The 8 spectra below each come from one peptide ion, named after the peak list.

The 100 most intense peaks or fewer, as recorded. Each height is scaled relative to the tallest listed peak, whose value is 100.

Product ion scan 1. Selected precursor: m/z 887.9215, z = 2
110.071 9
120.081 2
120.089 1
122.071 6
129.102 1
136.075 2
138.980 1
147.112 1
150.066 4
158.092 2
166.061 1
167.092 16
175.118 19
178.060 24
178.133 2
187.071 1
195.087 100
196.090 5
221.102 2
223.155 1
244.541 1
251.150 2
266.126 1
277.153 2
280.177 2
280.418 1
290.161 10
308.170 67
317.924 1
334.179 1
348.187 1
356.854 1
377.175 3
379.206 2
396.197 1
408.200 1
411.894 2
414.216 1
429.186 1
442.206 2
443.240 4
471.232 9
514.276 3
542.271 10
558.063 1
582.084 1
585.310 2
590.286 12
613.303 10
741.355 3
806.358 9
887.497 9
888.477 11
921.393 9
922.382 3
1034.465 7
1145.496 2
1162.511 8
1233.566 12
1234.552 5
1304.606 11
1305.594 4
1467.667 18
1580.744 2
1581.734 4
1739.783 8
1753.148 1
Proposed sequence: GHLYAAQIDTDNVSDR
Posterior probability: 99%
Not ruled out: none
Molecular formula: C74H115N23O28 | Calculated monoisotopic mass: 1773.8282 Da | Precursor error: +0.1 ppm | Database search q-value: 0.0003
What each peak is: 195.087: b(2)+, 308.170: b(3)+, 175.118: y(1)+, 1467.667: y(13)+, 167.092: a(2)+, 590.286: y(5)+, 1233.566: y(11)+, 1304.606: y(12)+, 290.161: b(3)-H2O+, 542.271: b(5)+, 613.303: b(6)+, 471.232: b(4)+, 110.071: immonium H, 806.358: y(7)+, 921.393: y(8)+, 1162.511: y(10)+, 1034.465: y(9)+, 196.090: b(2)+ iso1, 1581.734: y(14)+ iso1, 443.240: a(4)+, 377.175: y(3)+, 741.355: b(7)+, 514.276: a(5)+, 280.177: a(3)+, 1580.744: y(14)+, 158.092: y(1)-NH3+, 1145.496: y(10)-NH3+, 585.310: a(6)+, 277.153: LY internal, 251.150: HL internal, 136.075: immonium Y, 223.155: HL-CO internal, 348.187: LYA internal

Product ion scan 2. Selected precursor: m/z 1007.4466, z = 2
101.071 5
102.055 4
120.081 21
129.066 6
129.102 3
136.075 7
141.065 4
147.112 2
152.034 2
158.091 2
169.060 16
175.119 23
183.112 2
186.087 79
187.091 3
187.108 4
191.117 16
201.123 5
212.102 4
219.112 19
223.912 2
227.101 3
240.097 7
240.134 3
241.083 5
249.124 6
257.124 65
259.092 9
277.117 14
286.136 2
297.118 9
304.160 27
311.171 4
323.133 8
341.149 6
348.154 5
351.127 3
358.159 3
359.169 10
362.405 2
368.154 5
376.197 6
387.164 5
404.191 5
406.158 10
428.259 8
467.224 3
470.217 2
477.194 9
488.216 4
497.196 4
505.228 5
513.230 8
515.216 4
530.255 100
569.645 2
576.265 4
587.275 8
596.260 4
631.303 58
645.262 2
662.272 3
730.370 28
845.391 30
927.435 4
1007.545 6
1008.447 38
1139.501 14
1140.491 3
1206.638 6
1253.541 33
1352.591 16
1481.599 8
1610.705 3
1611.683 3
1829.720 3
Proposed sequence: GQAFEEVNMYDVTPEER
Posterior probability: 99%
Not ruled out: none
Molecular formula: C86H128N22O32S | Calculated monoisotopic mass: 2012.8786 Da | Precursor error: +0.0 ppm | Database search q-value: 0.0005
What each peak is: 530.255: y(4)+, 186.087: b(2)+, 257.124: b(3)+, 631.303: y(5)+, 1253.541: y(10)+, 845.391: y(7)+, 730.370: y(6)+, 304.160: y(2)+, 175.119: y(1)+, 120.081: immonium F, 219.112: AF internal, 169.060: b(2)-NH3+, 191.117: AF-CO internal, 1139.501: y(9)+, 277.117: FE internal, 406.158: FEE internal, 259.092: EE internal, 477.194: AFEE internal, 513.230: y(4)-NH3+, 240.097: b(3)-NH3+, 136.075: immonium Y, 249.124: FE-CO internal, 376.197: a(4)+, 201.123: VT internal, 241.083: EE-H2O internal, 404.191: b(4)+, 348.154: AFE internal, 387.164: b(4)-NH3+, 505.228: FEEV internal, 101.071: immonium Q, 102.055: immonium E, 227.101: PE internal, 1610.705: y(13)+, 358.159: EEV internal, 187.091: b(2)+ iso1, 662.272: b(6)+, 158.091: a(2)+, 183.112: VT-H2O internal

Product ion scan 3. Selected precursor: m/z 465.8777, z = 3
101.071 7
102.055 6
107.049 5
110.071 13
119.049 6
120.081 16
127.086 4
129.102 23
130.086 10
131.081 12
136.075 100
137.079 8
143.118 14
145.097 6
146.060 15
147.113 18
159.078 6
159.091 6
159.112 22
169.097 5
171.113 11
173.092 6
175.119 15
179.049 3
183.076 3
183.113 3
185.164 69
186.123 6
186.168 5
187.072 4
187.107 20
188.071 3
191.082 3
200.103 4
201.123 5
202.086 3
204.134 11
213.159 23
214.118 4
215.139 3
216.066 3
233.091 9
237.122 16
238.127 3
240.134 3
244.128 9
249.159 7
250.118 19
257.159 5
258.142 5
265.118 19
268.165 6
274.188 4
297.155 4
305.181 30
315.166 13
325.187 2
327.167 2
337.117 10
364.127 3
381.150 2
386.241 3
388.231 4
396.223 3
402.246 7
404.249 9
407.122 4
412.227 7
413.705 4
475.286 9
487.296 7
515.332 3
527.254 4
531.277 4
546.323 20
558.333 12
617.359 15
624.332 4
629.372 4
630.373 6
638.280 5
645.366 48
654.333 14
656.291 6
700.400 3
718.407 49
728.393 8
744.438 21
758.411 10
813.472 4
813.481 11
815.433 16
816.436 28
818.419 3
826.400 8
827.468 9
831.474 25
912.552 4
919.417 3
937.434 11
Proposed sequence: NYYEGLEDHQK
Posterior probability: 99%
Not ruled out: none
Molecular formula: C61H86N16O22 | Calculated monoisotopic mass: 1394.6103 Da | Precursor error: +0.7 ppm | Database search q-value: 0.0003
What each peak is: 136.075: immonium Y, 129.102: y(1)-H2O+, 250.118: a(2)+, 147.113: y(1)+, 110.071: immonium H, 937.434: y(8)-H2O+, 130.086: y(1)-NH3+, 137.079: immonium Y iso1, 826.400: y(7)+, 101.071: immonium Q, 412.227: y(3)+, 656.291: y(5)+, 102.055: immonium E, 258.142: y(2)-NH3+, 638.280: y(5)-H2O+, 257.159: y(2)-H2O+, 413.705: y(7)++, 527.254: y(4)+

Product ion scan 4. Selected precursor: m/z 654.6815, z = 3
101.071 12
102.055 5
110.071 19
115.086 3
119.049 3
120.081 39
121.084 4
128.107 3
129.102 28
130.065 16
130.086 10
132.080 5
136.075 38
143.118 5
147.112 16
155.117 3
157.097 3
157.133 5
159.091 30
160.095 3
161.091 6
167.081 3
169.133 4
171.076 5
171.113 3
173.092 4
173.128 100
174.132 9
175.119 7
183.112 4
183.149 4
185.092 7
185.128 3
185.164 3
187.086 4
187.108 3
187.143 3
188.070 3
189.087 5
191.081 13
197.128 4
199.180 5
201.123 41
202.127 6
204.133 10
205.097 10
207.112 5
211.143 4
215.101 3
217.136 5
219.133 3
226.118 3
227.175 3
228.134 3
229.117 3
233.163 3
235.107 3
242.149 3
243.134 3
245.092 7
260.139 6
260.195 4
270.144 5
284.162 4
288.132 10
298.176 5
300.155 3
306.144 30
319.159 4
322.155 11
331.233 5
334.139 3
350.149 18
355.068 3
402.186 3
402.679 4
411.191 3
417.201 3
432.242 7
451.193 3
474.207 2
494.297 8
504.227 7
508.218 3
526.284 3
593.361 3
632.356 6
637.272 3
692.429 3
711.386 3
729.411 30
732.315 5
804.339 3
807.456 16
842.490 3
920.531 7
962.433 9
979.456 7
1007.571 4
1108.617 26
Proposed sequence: QTHHVM(+15.99)AWLLPSILDGK
Posterior probability: 99%
Not ruled out: none
Molecular formula: C89H140N24O24S | Calculated monoisotopic mass: 1961.0193 Da | Precursor error: +1.7 ppm | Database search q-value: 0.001
What each peak is: 159.091: immonium W, 729.411: y(7)+, 129.102: y(1)-H2O+, 110.071: immonium H, 350.149: b(3)-NH3+, 147.112: y(1)+, 101.071: a(1)+, 204.133: y(2)+, 130.086: y(1)-NH3+, 504.227: b(4)+, 432.242: y(4)+, 632.356: y(6)+, 732.315: b(6)-H2O+, 298.176: LPS internal, 319.159: y(3)+, 402.679: b(7)-NH3++, 842.490: y(8)+, 526.284: PSILD internal, 411.191: b(7)++, 402.186: b(7)-H2O++, 160.095: immonium W iso1, 187.108: y(2)-NH3+, 804.339: b(7)-NH3+

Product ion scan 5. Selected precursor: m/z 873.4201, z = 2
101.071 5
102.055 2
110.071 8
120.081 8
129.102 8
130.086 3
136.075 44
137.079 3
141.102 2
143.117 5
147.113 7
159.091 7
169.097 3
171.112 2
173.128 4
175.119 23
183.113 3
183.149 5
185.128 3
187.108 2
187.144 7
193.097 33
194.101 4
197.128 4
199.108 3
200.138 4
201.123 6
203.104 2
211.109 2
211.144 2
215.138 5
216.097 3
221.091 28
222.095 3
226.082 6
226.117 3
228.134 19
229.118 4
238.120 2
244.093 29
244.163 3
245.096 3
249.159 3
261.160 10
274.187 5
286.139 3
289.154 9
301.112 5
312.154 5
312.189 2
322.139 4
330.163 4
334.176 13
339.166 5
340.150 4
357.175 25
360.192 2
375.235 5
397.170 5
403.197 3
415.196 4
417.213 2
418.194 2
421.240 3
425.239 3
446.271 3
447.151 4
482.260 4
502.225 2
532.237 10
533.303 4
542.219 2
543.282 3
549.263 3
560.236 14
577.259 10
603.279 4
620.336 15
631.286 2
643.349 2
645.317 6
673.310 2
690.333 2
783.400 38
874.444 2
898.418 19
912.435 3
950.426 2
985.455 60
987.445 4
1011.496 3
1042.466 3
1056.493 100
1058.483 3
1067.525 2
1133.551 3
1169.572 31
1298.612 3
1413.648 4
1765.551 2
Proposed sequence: GYLNEIASDYSSATVR
Posterior probability: 99%
Not ruled out: none
Molecular formula: C75H116N20O28 | Calculated monoisotopic mass: 1744.8268 Da | Precursor error: -0.7 ppm | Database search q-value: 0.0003
What each peak is: 1056.493: y(10)+, 985.455: y(9)+, 136.075: immonium Y, 783.400: y(7)+, 193.097: a(2)+, 1169.572: y(11)+, 244.093: NE internal, 221.091: b(2)+, 357.175: LNE internal, 175.119: y(1)+, 898.418: y(8)+, 228.134: LN internal, 620.336: y(6)+, 560.236: b(5)-NH3+, 334.176: b(3)+, 577.259: b(5)+, 201.123: TV internal, 226.082: NE-H2O internal, 375.235: y(3)+, 339.166: LNE-H2O internal, 274.187: y(2)+, 200.138: LN-CO internal, 533.303: y(5)+, 173.128: TV-CO internal, 194.101: a(2)+ iso1, 216.097: NE-CO internal, 185.128: IA internal, 137.079: immonium Y iso1, 446.271: y(4)+, 1298.612: y(12)+, 183.113: TV-H2O internal, 222.095: b(2)+ iso1, 549.263: a(5)+, 245.096: NE internal iso1, 673.310: b(6)-NH3+, 102.055: immonium E

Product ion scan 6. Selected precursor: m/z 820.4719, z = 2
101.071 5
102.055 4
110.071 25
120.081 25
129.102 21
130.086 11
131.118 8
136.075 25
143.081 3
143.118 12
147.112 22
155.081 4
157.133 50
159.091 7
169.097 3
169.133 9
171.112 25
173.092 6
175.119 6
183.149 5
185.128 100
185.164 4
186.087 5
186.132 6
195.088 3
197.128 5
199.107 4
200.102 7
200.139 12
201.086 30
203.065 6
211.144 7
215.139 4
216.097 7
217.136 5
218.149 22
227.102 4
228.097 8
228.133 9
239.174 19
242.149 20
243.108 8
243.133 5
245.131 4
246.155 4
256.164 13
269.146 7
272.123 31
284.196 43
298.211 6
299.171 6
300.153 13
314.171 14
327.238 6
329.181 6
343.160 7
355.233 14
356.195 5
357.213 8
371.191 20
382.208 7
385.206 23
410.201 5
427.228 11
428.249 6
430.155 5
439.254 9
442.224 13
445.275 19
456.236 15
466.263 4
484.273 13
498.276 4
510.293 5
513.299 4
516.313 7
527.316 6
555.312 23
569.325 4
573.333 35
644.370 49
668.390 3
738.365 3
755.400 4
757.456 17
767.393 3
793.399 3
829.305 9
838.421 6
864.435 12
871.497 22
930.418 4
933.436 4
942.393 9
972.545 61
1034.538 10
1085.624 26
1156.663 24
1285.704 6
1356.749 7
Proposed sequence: LAVAEAITNIAGANIAK
Posterior probability: 99%
Not ruled out: none
Molecular formula: C72H126N20O23 | Calculated monoisotopic mass: 1638.9305 Da | Precursor error: -0.7 ppm | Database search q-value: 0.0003
What each peak is: 185.128: b(2)+, 972.545: y(10)+, 157.133: a(2)+, 644.370: y(7)+, 284.196: b(3)+, 573.333: y(6)+, 272.123: AEA internal, 201.086: AE internal, 1085.624: y(11)+, 171.112: AV internal, 1156.663: y(12)+, 385.206: AEAI internal, 555.312: b(6)+, 871.497: y(9)+, 147.112: y(1)+, 218.149: y(2)+, 129.102: y(1)-H2O+, 242.149: AVA internal, 371.191: AVAE internal, 445.275: y(4)+, 757.456: y(8)+, 355.233: b(4)+, 314.171: EAI internal, 484.273: b(5)+, 300.153: VAE internal, 200.139: y(2)-H2O+, 143.118: AV-CO internal, 130.086: y(1)-NH3+, 228.133: NI internal, 243.108: GAN internal, 1356.749: y(14)+, 216.097: TN internal, 200.102: AGA internal, 516.313: y(5)+, 527.316: a(6)+, 327.238: a(4)+, 173.092: AE-CO internal, 428.249: y(4)-NH3+, 329.181: ITN internal, 186.132: b(2)+ iso1, 1285.704: y(13)+, 299.171: NIA internal, 197.128: IT-H2O internal, 186.087: AN internal, 102.055: immonium E, 466.263: b(5)-H2O+, 215.139: IT internal, 668.390: b(7)+

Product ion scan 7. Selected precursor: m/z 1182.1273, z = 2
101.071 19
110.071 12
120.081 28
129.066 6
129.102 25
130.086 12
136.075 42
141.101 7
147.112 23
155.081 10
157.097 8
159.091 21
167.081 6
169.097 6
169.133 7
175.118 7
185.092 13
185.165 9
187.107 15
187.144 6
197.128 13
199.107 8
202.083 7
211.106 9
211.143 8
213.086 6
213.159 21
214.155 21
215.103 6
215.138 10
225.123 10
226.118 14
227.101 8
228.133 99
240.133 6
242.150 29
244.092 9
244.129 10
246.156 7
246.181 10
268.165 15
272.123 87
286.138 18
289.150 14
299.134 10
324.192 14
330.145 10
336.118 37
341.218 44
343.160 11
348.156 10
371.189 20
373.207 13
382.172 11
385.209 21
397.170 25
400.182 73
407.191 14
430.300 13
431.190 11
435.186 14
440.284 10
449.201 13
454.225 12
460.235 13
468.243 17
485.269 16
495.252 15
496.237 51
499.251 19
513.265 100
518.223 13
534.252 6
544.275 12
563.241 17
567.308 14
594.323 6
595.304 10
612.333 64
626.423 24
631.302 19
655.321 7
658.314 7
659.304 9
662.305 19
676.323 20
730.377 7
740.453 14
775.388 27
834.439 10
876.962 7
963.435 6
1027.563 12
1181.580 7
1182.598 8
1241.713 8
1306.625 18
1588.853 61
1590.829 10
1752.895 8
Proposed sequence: GDVQIVYPSYTISAENPVAIVK
Posterior probability: 99%
Not ruled out: none
Molecular formula: C108H171N25O34 | Calculated monoisotopic mass: 2362.2420 Da | Precursor error: -0.8 ppm | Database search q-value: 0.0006
What each peak is: 513.265: b(5)+, 272.123: b(3)+, 400.182: b(4)+, 612.333: b(6)+, 1588.853: y(15)+, 496.237: b(5)-NH3+, 341.218: VQI internal, 136.075: immonium Y, 775.388: b(7)+, 129.102: y(1)-H2O+, 626.423: y(6)+, 147.112: y(1)+, 101.071: immonium Q, 485.269: a(5)+, 268.165: PVA internal, 495.252: b(5)-H2O+, 740.453: y(7)+, 373.207: TISA internal, 449.201: PSYT internal, 430.300: y(4)+, 1027.563: y(10)+, 130.086: y(1)-NH3+, 382.172: b(4)-H2O+, 343.160: DVQ internal, 244.129: a(3)+, 246.181: y(2)+, 440.284: VQIV internal, 595.304: b(6)-NH3+, 348.156: YPS internal, 330.145: YPS-H2O internal, 1241.713: y(12)+, 594.323: b(6)-H2O+

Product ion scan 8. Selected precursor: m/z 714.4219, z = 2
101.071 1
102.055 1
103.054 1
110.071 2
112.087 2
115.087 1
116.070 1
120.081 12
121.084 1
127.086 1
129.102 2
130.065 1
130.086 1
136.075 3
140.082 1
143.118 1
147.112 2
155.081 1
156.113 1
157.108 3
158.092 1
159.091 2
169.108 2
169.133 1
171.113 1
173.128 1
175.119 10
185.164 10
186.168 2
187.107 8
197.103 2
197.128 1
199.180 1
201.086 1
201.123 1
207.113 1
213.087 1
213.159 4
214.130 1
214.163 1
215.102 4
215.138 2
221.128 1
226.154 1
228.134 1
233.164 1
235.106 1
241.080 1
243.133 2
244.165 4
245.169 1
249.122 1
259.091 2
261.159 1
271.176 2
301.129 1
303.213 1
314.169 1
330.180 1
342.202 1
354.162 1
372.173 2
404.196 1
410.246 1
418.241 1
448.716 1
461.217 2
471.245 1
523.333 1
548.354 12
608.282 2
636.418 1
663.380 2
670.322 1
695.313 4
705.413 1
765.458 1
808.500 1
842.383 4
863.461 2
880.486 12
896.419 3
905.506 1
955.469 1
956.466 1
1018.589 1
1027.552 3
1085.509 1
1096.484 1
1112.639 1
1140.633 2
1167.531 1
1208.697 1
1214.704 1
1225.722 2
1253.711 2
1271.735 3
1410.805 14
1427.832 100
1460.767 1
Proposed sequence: RGPVLLEDFILR
Posterior probability: 99%
Not ruled out: none
Molecular formula: C66H110N18O17 | Calculated monoisotopic mass: 1426.8296 Da | Precursor error: -0.3 ppm | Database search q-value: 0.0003
What each peak is: 1427.832: prec+, 548.354: y(4)+, 880.486: b(8)+, 120.081: immonium F, 175.119: y(1)+, 1027.552: b(9)+, 157.108: y(1)-H2O+, 1271.735: y(11)+, 271.176: y(2)-NH3+, 863.461: b(8)-NH3+, 1253.711: b(11)+, 112.087: immonium R-NH3, 1140.633: b(10)+, 663.380: y(5)+, 1225.722: a(11)+, 197.103: b(2)-NH3+, 765.458: b(7)+, 1018.589: y(8)+, 158.092: y(1)-NH3+, 1112.639: a(10)+, 471.245: LLED internal, 102.055: immonium E, 1214.704: y(10)+, 905.506: y(7)+, 523.333: b(5)+, 121.084: immonium F iso1, 410.246: b(4)+, 636.418: b(6)+, 214.130: b(2)+, 705.413: prec-H2O++

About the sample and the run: Digestion: trypsin. The mass spectrometer used for acquisition was Q Exactive. The software merged each recognised isotope cluster into one peak at charge 1.